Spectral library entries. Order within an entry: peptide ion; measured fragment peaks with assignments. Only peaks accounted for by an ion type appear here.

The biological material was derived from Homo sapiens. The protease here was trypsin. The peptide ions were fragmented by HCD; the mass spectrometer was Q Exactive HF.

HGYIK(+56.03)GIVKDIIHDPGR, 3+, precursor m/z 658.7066
[167.093,37] a2+
[175.119,217] y1+
[195.088,182] b2+
[253.092,59] HD internal
[291.144,64] y5++
[329.194,999] y3+
[340.142,52] b3-H2O+
[357.214,43] KDI internal
[358.152,107] b3+
[444.222,62] y4+
[471.237,64] b4+
[525.790,40] y9++
[581.279,191] y5+
[584.332,174] b10++
[655.361,84] b5+
[660.377,38] y12++
[694.362,130] y6+
[712.376,123] b6+
[752.441,51] y13++
[797.466,43] a7+
[807.446,93] y7+
[808.976,39] y14++
[823.460,166] b14++
[825.461,141] b7+
[890.519,40] y15++
[919.025,75] y16++
[919.520,104] y16++ isotope
[922.476,153] y8+
[924.529,132] b8+
[1050.574,84] y9+
Confidence: probable